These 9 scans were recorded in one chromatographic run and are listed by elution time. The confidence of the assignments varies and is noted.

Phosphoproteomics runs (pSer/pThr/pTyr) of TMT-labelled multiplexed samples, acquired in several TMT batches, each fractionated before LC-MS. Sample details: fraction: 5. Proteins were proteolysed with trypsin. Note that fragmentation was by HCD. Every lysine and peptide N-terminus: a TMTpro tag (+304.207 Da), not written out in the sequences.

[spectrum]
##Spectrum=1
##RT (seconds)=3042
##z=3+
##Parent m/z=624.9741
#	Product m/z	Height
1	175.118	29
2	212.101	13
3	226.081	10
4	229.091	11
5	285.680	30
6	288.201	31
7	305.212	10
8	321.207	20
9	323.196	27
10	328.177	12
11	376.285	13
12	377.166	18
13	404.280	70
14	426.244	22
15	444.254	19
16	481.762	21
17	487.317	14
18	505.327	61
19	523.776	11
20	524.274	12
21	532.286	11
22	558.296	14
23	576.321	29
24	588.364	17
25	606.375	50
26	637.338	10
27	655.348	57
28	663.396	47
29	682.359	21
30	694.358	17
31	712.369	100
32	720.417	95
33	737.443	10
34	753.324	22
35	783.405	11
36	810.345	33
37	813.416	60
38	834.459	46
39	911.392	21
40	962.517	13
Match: VTTGGNQTGPNSS(+79.97)IR (70%); else VTTGGNQTGPNS(+79.97)SIR (30%)
Localization is not certain.
Peaks accounted for, taking the likeliest candidate: y1 175.118; int. PN 212.101; int. GGN 229.091; y2 288.201; cleaved tag 305.212; y6-H3PO4 2+ 328.177; a1 376.285; y6 2+ 377.166; b1 404.280; y4-H3PO4 444.254; b2-H2O 487.317; b2 505.327; y5-H3PO4 558.296; b3-H2O 588.364; b3 606.375; y6-H3PO4 655.348; b4 663.396; y7-H3PO4 712.369; b5 720.417; y6 753.324; y7 810.345; y8-H3PO4 813.416; b6 834.459; y8 911.392; b7 962.517

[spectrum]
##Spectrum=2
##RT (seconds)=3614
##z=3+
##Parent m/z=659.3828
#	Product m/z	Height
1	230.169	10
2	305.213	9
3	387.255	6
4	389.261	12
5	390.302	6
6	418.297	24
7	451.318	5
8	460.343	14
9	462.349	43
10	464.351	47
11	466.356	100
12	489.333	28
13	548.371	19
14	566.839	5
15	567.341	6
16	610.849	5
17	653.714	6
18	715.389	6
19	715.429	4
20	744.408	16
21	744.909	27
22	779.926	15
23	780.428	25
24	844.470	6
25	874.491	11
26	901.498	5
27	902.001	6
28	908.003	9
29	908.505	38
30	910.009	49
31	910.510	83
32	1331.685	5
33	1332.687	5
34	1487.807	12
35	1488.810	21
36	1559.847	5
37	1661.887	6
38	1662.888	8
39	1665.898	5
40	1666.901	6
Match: IAWRY(+79.97)QLLPK (40%)
Peaks accounted for: cleaved tag 305.213; a1 390.302; b1 418.297; y1 451.318; b2 489.333; y2 548.371; y8 2+ 744.408; y8 2+ M+1 744.909; y9 2+ 779.926; y9 2+ M+1 780.428; y8 1487.807; y8 M+1 1488.810

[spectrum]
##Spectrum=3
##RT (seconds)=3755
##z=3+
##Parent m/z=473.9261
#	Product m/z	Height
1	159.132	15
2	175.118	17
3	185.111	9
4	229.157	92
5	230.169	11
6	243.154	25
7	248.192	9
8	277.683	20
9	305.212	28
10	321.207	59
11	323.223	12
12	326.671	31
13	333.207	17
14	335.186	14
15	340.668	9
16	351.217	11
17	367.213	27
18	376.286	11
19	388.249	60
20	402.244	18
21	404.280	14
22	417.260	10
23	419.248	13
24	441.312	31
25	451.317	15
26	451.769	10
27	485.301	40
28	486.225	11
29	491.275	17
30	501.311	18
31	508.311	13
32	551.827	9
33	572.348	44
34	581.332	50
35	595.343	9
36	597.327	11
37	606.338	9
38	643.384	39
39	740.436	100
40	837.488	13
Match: T(+79.97)PPPAAVVQR (99%)
Monoisotopic mass: 1418.7608 Da
Share of listed intensity explained: 35%
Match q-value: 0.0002
Peaks accounted for: y1 175.118; cleaved tag 305.212; y3 402.244; y8 2+ 419.248; b2-H3PO4 485.301; b1 486.225; y4 501.311; y5 572.348; y6 643.384; y7 740.436; y8 837.488

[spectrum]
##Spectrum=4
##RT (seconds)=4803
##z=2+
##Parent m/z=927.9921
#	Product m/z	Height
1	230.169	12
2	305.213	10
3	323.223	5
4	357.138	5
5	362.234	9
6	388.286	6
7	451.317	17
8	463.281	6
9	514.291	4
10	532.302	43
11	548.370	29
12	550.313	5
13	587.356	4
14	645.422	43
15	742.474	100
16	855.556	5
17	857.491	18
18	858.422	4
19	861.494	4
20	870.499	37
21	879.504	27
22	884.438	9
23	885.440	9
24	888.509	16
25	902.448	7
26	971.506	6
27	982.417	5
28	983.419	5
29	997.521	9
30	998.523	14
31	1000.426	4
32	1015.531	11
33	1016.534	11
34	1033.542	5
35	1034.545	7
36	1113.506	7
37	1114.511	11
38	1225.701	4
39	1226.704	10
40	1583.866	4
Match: GTS(+79.97)PGSELPPPK (80%); else GTSPGS(+79.97)ELPPPK (10%)
Localization is not certain.
Peaks accounted for, taking the likeliest candidate: cleaved tag 305.213; b1 362.234; y1 451.317; b2 463.281; b3-H3PO4 532.302; y2 548.370; y3 645.422; y4 742.474; y5 855.556; b7-H3PO4 902.448; b7-H2O 982.417; b7-H2O M+1 983.419; b7 1000.426; b8-H3PO4 1015.531; b8-H3PO4 M+1 1016.534; b8 1113.506; y9 1225.701

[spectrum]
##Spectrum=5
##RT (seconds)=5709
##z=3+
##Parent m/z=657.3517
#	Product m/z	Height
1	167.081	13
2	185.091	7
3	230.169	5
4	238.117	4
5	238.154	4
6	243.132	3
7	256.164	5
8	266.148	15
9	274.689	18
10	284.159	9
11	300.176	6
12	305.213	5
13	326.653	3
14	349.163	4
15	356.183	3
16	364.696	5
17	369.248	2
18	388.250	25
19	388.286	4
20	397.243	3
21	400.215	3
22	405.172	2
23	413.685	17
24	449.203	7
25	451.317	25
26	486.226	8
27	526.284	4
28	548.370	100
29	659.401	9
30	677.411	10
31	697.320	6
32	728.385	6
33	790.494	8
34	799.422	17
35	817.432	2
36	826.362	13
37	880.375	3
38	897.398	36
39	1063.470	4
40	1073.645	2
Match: T(+79.97)PNEAPSVLEPK (99%)
Monoisotopic mass: 1969.0419 Da
Share of listed intensity explained: 76%
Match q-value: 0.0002
Peaks accounted for: int. PS-H2O 167.081; int. PS 185.091; int. LE 243.132; int. PSV-H2O 266.148; y2 2+ 274.689; int. PSV 284.159; cleaved tag 305.213; int. PSVL 397.243; y1 451.317; b1 486.226; int. PSVLE 526.284; y2 548.370; y3-H2O 659.401; y3 677.411; b3 697.320; b4-H3PO4 728.385; y4 790.494; b5-H3PO4 799.422; b4 826.362; b5-NH3 880.375; b5 897.398; b7-H2O 1063.470; y7 1073.645

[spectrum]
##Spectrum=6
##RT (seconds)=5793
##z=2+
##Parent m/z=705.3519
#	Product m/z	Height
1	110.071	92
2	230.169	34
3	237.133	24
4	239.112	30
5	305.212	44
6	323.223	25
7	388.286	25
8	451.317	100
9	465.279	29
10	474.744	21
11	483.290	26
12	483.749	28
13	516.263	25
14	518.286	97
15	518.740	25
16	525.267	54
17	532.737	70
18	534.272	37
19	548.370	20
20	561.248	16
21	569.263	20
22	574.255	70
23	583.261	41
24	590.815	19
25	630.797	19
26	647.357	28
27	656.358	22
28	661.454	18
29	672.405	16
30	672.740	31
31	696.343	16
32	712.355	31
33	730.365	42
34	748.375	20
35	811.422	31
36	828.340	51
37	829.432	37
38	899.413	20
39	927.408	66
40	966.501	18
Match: GSS(+79.97)PDVHTLL (75%); else GS(+79.97)SPDVHTLL (20%)
Localization is not certain.
Peaks accounted for, taking the likeliest candidate: imm. H 110.071; int. VH 237.133; int. HT 239.112; cleaved tag 305.212; y4-H2O 465.279; y4 483.290; b7-H3PO4 2+ 483.749; b3-H3PO4 518.286; b7 2+ 532.737; b8-H3PO4 2+ 534.272; b8-H2O 2+ 574.255; b8 2+ 583.261; b9-H3PO4 2+ 590.815; b9-H2O 2+ 630.797; parent-H3PO4 2+ 656.358; parent-H2O 2+ 696.343; b5-H3PO4 730.365; b5 828.340; b6-H3PO4 829.432; a6 899.413; b6 927.408

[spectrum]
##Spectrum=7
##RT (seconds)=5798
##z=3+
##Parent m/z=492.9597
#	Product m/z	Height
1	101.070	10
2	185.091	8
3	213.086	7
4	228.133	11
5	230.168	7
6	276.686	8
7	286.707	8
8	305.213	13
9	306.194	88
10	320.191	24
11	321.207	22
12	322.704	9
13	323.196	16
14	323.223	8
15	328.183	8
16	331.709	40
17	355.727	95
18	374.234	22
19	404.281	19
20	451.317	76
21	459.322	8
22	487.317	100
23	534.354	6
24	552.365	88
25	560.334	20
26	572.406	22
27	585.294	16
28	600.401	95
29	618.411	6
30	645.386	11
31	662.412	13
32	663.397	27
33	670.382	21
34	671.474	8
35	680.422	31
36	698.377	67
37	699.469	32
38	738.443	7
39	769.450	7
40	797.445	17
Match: S(+79.97)LLVQTK (99%)
Monoisotopic mass: 1475.8610 Da
Share of listed intensity explained: 62%
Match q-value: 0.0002
Peaks accounted for: imm. Q 101.070; int. VQ 228.133; y2 2+ 276.686; cleaved tag 305.213; y3-H2O 2+ 331.709; y1 451.317; b2-H3PO4 487.317; y2-H2O 534.354; y2 552.365; b2 585.294; b3-H3PO4 600.401; y3-H2O 662.412; y3-NH3 663.397; a3 670.382; y3 680.422; b3 698.377; b4-H3PO4 699.469; a4 769.450; b4 797.445

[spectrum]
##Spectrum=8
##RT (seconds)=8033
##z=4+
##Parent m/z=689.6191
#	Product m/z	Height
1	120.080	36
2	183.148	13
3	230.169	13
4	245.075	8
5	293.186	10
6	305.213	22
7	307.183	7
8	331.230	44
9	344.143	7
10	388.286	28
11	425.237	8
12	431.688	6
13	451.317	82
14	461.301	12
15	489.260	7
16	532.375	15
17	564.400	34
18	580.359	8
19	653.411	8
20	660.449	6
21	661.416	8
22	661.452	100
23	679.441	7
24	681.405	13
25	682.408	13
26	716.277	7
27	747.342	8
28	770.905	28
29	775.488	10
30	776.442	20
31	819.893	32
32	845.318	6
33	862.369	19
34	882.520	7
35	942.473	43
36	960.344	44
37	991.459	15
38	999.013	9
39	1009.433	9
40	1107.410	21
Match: S(+79.97)DEEDFVKVEDLPLK (95%)
Monoisotopic mass: 2754.4550 Da
Share of listed intensity explained: 81%
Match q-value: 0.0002
Peaks accounted for: imm. F 120.080; int. DE 245.075; cleaved tag 305.213; y3 2+ 331.230; int. VED 344.143; y1 451.317; b2-H3PO4 489.260; int. VK 532.375; y2 564.400; int. KVE 661.416; y3 661.452; int. FVK 679.441; b3 716.277; b4-H3PO4 747.342; b8-H3PO4 2+ 770.905; y8 2+ 775.488; int. KVED 776.442; b8 2+ 819.893; b4 845.318; b5-H3PO4 862.369; b11-H3PO4 2+ 942.473; b5 960.344; b11 2+ 991.459; b12-H3PO4 2+ 999.013; b6-H3PO4 1009.433; b6 1107.410

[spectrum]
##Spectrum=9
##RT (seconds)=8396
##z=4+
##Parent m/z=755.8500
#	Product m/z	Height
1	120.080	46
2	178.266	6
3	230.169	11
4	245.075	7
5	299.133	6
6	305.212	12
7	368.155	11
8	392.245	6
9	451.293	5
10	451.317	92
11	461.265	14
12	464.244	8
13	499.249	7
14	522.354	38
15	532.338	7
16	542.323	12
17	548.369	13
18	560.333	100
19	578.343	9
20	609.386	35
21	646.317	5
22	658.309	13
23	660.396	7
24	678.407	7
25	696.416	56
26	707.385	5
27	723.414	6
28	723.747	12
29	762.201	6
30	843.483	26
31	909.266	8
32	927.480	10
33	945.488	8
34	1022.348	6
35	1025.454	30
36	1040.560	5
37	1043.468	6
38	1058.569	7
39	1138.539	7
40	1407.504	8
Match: SS(+79.97)VPSGGSLFGDDEDDDLFSSAK (80%)
Peaks accounted for: imm. F 120.080; int. DE 245.075; int. PSGG 299.133; cleaved tag 305.212; b1 392.245; y1 451.317; b2-H3PO4 461.265; int. PSGGSL 499.249; y2 522.354; b3-H3PO4 560.333; y3 609.386; b3 658.309; y4-H2O 678.407; y4 696.416; y5 843.483; b8-H3PO4 945.488; b8-H2O 1025.454; b8 1043.468; b9-H3PO4 1058.569; b9-H2O 1138.539